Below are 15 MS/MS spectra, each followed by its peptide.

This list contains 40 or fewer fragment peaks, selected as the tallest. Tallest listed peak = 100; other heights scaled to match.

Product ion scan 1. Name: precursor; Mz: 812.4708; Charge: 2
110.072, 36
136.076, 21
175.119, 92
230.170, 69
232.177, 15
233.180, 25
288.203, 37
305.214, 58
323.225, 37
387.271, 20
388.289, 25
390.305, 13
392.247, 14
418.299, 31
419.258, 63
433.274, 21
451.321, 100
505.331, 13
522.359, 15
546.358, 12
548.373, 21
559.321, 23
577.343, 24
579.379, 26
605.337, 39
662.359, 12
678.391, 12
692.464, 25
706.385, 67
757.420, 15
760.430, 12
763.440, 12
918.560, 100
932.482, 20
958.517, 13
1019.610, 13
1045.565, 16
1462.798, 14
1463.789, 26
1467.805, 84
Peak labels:
451.321 y1
579.379 y2
692.464 y3
918.560 y5
1019.610 y6
419.258 b1
605.337 b2
706.385 b3
932.482 b5
1045.565 b6
577.343 a2
678.391 a3
305.214 whole tag
Best candidate: (tmtpro)-NWTPELQK(tmtpro)
Certainty: secure

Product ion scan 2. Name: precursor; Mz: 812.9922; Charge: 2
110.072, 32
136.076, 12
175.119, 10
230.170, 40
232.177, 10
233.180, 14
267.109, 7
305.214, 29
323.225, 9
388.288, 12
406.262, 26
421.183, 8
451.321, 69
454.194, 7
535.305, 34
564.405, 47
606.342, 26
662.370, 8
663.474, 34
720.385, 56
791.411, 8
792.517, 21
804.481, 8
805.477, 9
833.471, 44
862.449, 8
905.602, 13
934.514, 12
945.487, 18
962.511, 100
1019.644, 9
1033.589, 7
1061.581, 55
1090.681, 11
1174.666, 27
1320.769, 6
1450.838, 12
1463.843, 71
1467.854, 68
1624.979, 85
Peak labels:
451.321 y1
564.405 y2
663.474 y3
792.517 y4
905.602 y5
1019.644 y6
1090.681 y7
406.262 b1
535.305 b2
606.342 b3
720.385 b4
833.471 b5
962.511 b6
1061.581 b7
1174.666 b8
945.487 b6-NH3
805.477 a5
934.514 a6
1033.589 a7
804.481 precursor-NH3++
1624.979 precursor
305.214 whole tag
Best candidate: (tmtpro)-TEANLEVLK(tmtpro)
Certainty: secure

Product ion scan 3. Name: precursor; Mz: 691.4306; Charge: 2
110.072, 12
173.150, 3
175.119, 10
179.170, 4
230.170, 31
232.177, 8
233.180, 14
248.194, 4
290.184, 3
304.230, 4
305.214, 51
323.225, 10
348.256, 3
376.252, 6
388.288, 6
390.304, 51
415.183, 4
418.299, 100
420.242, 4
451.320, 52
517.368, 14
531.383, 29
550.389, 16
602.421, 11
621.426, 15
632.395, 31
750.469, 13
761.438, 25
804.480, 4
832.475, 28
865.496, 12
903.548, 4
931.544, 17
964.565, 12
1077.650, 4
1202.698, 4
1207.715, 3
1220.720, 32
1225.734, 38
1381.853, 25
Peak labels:
451.320 y1
550.389 y2
621.426 y3
750.469 y4
865.496 y5
964.565 y6
418.299 b1
517.368 b2
632.395 b3
761.438 b4
832.475 b5
931.544 b6
390.304 a1
804.480 a5
903.548 a6
1381.853 precursor
415.183 int. VDEA
305.214 whole tag
Best candidate: (tmtpro)-IVDEAVK(tmtpro)
Certainty: secure

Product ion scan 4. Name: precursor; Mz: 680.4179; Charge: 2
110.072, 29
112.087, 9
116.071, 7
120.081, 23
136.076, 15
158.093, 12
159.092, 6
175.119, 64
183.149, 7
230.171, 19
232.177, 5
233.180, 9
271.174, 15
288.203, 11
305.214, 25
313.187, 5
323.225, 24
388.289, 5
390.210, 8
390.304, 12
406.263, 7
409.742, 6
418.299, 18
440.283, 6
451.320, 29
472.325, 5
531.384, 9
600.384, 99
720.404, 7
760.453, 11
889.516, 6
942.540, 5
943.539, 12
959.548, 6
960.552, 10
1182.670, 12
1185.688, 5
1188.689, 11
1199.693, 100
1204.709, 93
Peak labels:
175.119 y1
288.203 y2
472.325 y4
600.384 y6
942.540 y9
418.299 b1
531.384 b2
760.453 b4
959.548 b7
158.093 y1-NH3
271.174 y2-NH3
390.304 a1
313.187 int. GAAI
112.087 immonium R-NH3
305.214 whole tag
Best candidate: (tmtpro)-IINDGAAILR
Certainty: secure

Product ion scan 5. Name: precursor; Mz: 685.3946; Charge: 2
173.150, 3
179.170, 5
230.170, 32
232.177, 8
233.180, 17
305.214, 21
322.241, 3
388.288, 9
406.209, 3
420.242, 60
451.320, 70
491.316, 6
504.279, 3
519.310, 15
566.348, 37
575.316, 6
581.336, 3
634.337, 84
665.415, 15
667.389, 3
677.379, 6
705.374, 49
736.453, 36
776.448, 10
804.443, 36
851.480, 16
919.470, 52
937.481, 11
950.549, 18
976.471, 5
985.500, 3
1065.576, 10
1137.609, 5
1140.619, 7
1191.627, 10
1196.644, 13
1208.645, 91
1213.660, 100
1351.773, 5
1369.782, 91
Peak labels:
451.320 y1
566.348 y2
665.415 y3
736.453 y4
851.480 y5
950.549 y6
420.242 b1
519.310 b2
634.337 b3
705.374 b4
804.443 b5
919.470 b6
491.316 a2
677.379 a4
776.448 a5
1369.782 precursor
305.214 whole tag
Best candidate: (tmtpro)-DVDAVDK(tmtpro)
Certainty: secure

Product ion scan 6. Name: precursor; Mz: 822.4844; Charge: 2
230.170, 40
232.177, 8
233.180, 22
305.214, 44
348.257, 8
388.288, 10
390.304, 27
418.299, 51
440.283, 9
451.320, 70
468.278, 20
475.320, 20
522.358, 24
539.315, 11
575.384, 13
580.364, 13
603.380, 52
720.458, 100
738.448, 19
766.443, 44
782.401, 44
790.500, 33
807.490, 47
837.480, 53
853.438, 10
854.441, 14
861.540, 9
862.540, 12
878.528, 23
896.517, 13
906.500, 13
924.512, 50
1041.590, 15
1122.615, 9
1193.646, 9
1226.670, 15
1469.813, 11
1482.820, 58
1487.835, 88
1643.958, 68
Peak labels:
451.320 y1
522.358 y2
720.458 y4
807.490 y5
878.528 y6
1041.590 y7
1226.670 y9
418.299 b1
475.320 b2
603.380 b3
766.443 b4
837.480 b5
924.512 b6
1122.615 b8
1193.646 b9
906.500 b6-H2O
390.304 a1
575.384 a3
738.448 a4
896.517 a6
1643.958 precursor
305.214 whole tag
Best candidate: (tmtpro)-LGQYASPTAK(tmtpro)
Certainty: secure

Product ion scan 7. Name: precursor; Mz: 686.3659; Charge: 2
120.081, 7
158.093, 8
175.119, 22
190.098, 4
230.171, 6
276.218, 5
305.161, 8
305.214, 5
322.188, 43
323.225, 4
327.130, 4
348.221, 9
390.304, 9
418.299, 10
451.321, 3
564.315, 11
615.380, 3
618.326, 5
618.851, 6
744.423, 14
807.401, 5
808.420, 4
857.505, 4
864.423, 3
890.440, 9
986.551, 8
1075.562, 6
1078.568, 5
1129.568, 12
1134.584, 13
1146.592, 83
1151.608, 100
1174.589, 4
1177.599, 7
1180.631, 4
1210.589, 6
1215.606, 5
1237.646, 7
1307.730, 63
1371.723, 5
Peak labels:
175.119 y1
322.188 y2
564.315 y4
807.401 y6
418.299 b1
808.420 b4
158.093 y1-NH3
305.161 y2-NH3
890.440 y7-CH4SO
615.380 b3-CH4SO
744.423 b4-CH4SO
857.505 b5-CH4SO
986.551 b6-CH4SO
390.304 a1
1371.723 precursor
120.081 immonium F
305.214 whole tag
Best candidate: (tmtpro)-LM(ox)NEIEFR
Certainty: secure

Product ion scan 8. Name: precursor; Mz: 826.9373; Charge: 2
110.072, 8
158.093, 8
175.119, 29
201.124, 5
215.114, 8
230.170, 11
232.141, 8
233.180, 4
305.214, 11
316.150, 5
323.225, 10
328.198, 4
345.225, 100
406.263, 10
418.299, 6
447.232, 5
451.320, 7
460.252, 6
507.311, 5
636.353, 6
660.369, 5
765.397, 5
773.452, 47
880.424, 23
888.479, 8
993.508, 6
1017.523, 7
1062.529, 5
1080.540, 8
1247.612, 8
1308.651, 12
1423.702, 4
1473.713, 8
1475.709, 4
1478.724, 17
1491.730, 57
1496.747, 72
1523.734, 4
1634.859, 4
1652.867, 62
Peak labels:
175.119 y1
232.141 y2
345.225 y3
460.252 y4
660.369 y6
773.452 y7
888.479 y8
1017.523 y9
1247.612 y11
406.263 b1
507.311 b2
636.353 b3
765.397 b4
880.424 b5
993.508 b6
1080.540 b7
1308.651 b9
158.093 y1-NH3
215.114 y2-NH3
328.198 y3-NH3
1062.529 b7-H2O
1652.867 precursor
201.124 int. LS
316.150 int. DLS
305.214 whole tag
Best candidate: (tmtpro)-TTEEDLSIDIGR
Certainty: secure

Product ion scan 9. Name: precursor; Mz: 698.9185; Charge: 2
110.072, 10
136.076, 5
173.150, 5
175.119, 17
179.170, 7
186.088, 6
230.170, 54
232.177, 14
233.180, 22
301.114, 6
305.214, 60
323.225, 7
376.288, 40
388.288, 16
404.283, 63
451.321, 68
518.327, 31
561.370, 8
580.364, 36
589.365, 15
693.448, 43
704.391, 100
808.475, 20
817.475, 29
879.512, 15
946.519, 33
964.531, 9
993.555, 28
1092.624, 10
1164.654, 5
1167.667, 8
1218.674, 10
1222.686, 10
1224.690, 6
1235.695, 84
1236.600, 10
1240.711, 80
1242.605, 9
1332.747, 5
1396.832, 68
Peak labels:
451.321 y1
580.364 y2
693.448 y3
808.475 y4
879.512 y5
993.555 y6
404.283 b1
518.327 b2
589.365 b3
704.391 b4
817.475 b5
946.519 b6
376.288 a1
561.370 a3
1396.832 precursor
186.088 int. NA
301.114 int. NAD
305.214 whole tag
Best candidate: (tmtpro)-VNADIEK(tmtpro)
Certainty: secure

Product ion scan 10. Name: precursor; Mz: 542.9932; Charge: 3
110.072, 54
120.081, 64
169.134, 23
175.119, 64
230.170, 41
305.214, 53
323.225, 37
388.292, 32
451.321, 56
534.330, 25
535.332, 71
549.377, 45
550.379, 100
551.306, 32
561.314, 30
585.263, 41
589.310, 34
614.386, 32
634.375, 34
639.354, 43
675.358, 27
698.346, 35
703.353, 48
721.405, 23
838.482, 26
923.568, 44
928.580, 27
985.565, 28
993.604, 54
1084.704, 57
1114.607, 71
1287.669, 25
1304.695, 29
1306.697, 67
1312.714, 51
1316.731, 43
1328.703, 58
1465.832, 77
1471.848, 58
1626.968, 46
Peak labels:
175.119 y1
993.604 y6
634.375 b3
721.405 b4
1626.968 precursor
305.214 whole tag
Best candidate: (tmtpro)-TLDSVAK(tmtpro)ER
Certainty: probable

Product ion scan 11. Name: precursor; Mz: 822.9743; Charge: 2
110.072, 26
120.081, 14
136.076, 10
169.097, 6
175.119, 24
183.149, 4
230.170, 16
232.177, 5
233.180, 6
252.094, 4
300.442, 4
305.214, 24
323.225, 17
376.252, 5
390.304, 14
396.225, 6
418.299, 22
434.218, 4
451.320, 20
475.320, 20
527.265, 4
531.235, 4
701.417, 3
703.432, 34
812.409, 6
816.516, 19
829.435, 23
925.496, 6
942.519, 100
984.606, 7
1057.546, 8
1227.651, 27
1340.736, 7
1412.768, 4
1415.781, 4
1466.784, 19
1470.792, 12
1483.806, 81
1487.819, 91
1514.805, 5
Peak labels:
175.119 y1
434.218 y3
829.435 y7
942.519 y8
1057.546 y9
1227.651 y11
418.299 b1
475.320 b2
703.432 b4
816.516 b5
984.606 b7
531.235 y4-NH3
812.409 y7-NH3
925.496 y8-NH3
390.304 a1
169.097 int. PA
396.225 int. PALN
527.265 int. PALNM
305.214 whole tag
Best candidate: (tmtpro)-IGLDLPALNMQR
Certainty: secure

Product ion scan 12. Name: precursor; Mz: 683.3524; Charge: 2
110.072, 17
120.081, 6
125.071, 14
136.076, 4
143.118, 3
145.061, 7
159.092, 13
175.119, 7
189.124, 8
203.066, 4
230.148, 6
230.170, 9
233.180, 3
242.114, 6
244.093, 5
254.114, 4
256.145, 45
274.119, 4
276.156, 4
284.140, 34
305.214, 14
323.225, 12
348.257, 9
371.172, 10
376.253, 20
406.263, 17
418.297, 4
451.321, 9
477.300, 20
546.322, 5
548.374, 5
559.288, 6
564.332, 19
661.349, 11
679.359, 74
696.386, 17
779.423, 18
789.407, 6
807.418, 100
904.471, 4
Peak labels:
189.124 y2
276.156 y3
559.288 y5
406.263 b1
477.300 b2
564.332 b3
679.359 b4
807.418 b5
904.471 b6
546.322 b3-H2O
661.349 b4-H2O
789.407 b5-H2O
779.423 a5
145.061 int. SG
203.066 int. SD
244.093 int. DQ
256.145 int. PW-CO
274.119 int. WS
284.140 int. PW
371.172 int. PWS
159.092 immonium W
305.214 whole tag
Best candidate: (tmtpro)-TASDQPWSGL
Certainty: secure

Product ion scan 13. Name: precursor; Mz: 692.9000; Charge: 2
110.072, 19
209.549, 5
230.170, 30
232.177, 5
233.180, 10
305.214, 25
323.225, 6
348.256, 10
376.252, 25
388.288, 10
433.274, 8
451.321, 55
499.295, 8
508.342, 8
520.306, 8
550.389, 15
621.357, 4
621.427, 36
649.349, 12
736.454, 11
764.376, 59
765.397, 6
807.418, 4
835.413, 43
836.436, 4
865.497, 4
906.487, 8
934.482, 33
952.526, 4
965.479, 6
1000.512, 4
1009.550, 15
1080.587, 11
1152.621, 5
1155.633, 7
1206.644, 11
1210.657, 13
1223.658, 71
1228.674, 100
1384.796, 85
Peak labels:
451.321 y1
550.389 y2
621.427 y3
736.454 y4
865.497 y5
520.306 b3
649.349 b4
764.376 b5
835.413 b6
934.482 b7
621.357 a4
807.418 a6
906.487 a7
1384.796 precursor
305.214 whole tag
Best candidate: (tmtpro)-GSAEDAVK(tmtpro)
Certainty: probable

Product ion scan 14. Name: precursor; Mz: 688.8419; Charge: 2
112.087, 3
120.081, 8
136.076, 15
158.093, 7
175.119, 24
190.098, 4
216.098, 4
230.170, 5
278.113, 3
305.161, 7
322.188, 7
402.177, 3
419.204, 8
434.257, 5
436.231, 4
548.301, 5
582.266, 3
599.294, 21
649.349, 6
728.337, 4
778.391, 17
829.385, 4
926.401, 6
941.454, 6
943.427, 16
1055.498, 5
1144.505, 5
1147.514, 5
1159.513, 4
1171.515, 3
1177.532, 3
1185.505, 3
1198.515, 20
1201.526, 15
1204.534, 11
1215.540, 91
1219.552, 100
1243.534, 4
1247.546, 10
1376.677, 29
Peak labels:
175.119 y1
322.188 y2
436.231 y3
599.294 y4
728.337 y5
829.385 y6
943.427 y7
434.257 b1
548.301 b2
649.349 b3
778.391 b4
941.454 b5
1055.498 b6
158.093 y1-NH3
305.161 y2-NH3
419.204 y3-NH3
582.266 y4-NH3
926.401 y7-NH3
1376.677 precursor
112.087 immonium R-NH3
120.081 immonium F
136.076 immonium Y
Best candidate: (tmtpro)-ENTEYNFR
Certainty: secure

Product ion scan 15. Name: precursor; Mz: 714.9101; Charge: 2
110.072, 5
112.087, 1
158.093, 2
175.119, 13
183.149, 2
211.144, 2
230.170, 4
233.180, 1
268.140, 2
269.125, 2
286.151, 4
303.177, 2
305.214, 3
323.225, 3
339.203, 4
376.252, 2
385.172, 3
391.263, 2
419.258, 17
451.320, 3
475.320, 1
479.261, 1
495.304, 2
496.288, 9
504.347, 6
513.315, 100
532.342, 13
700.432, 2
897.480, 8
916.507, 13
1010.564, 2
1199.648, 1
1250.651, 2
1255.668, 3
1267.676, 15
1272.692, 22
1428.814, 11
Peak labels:
175.119 y1
303.177 y2
513.315 y4
897.480 y8
1010.564 y9
419.258 b1
532.342 b2
700.432 b4
916.507 b6
158.093 y1-NH3
286.151 y2-NH3
495.304 y4-H2O
496.288 y4-NH3
391.263 a1
504.347 a2
1428.814 precursor
183.149 int. LP-CO
211.144 int. LP
339.203 int. PLQ
385.172 int. PATD
112.087 immonium R-NH3
305.214 whole tag
Best candidate: (tmtpro)-NLPATDPLQR
Certainty: secure

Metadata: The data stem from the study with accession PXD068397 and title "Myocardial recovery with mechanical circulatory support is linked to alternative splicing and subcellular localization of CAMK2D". Organism(s): Homo sapiens. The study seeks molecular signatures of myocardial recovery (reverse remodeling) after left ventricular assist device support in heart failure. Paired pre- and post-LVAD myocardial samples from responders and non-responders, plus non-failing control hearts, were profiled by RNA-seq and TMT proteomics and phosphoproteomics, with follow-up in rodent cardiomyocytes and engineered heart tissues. Heart tissue reduced/alkylated (TCEP, chloroacetamide), SP3 Lys-C/trypsin digestion, TiO2 then Fe-NTA phosphopeptide enrichment, TMTpro labelling, high-pH reversed-phase fractionation into 12 fractions, nanoLC C18 on Q Exactive HF-X, DDA top15 HCD. The proteins had been digested by trypsin. The instrument in this experiment was Q Exactive HF-X. Fragments with a clear isotope pattern were recalculated as singly charged ions.